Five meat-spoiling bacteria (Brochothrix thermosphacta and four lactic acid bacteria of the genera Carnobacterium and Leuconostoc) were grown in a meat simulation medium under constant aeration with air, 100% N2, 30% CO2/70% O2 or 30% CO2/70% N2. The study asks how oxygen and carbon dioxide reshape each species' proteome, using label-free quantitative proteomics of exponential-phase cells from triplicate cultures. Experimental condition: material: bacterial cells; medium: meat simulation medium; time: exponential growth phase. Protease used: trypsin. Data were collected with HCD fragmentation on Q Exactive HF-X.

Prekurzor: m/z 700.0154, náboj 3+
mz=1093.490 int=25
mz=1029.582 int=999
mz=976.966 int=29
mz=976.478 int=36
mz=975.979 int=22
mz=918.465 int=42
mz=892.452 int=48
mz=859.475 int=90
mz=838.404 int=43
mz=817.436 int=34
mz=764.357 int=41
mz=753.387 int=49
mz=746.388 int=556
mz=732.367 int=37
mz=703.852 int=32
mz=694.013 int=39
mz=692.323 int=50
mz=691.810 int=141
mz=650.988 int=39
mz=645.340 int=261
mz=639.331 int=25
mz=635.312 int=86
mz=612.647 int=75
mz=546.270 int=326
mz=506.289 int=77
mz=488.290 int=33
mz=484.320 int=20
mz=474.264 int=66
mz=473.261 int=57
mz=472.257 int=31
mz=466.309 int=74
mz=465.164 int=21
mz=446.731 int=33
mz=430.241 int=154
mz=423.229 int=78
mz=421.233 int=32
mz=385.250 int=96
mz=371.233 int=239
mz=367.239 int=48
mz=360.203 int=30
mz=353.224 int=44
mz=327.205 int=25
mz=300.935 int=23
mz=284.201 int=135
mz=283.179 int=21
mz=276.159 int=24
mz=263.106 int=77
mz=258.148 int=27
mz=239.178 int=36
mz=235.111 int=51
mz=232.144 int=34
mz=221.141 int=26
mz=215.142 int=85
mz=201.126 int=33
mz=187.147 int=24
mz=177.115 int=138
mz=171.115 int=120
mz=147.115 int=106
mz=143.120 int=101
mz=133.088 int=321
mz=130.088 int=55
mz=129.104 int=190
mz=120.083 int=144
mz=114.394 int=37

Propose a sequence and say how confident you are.
1. FDSDKVESAGGIKEPDFEK (0.99)

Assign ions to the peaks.
120.083,immonium F
129.104,y1-H2O
130.088,y1-NH3
147.115,y1
235.111,a2
258.148,y2-H2O
263.106,b2
276.159,y2
423.229,y3
446.731,y7²⁺
465.164,b4
612.647,y17³⁺
635.312,y5
639.331,y12²⁺
650.988,y18³⁺
694.013,p-H2O³⁺
703.852,y13²⁺
732.367,b14²⁺
753.387,y14²⁺
764.357,y6
817.436,y15²⁺
838.404,b16²⁺
892.452,y7
918.465,y17²⁺
975.979,y18²⁺
976.478,y18²⁺+i
1093.490,b11